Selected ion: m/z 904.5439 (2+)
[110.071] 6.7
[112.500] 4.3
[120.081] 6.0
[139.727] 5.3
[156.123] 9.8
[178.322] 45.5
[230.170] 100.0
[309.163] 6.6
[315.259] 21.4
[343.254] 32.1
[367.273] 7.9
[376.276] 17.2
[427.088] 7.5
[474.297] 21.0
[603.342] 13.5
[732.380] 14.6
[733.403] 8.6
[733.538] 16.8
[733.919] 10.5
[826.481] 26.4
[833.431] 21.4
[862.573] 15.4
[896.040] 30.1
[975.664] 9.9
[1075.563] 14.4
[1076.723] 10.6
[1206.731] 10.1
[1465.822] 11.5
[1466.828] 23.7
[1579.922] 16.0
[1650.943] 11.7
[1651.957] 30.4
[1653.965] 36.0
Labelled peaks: {"376.276": "y1 +K[TMT6plex]", "862.573": "y3 +K[TMT6plex]E", "975.664": "y4 +I", "1076.723": "y5 +T", "603.342": "b3 +[TMT6plex]-MEL", "732.380": "b4 +E", "833.431": "b5 +T", "896.040": "p-NH3^2", "230.170": "whole tag"}
Possible identities:
#1 [TMT6plex]-MELETIK[TMT6plex]EK[TMT6plex], 70%
#2 [TMT6plex]-MELETIEK[TMT6plex]K[TMT6plex], 30%
Measured neutral mass: 1807.073 Da

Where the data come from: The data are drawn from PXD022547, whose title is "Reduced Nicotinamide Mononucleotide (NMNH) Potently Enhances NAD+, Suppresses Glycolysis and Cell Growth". This one is from Homo sapiens. The sample: material: cultured cells. Protease: trypsin. Mass spectrometer Orbitrap Fusion Lumos, fragmentation HCD.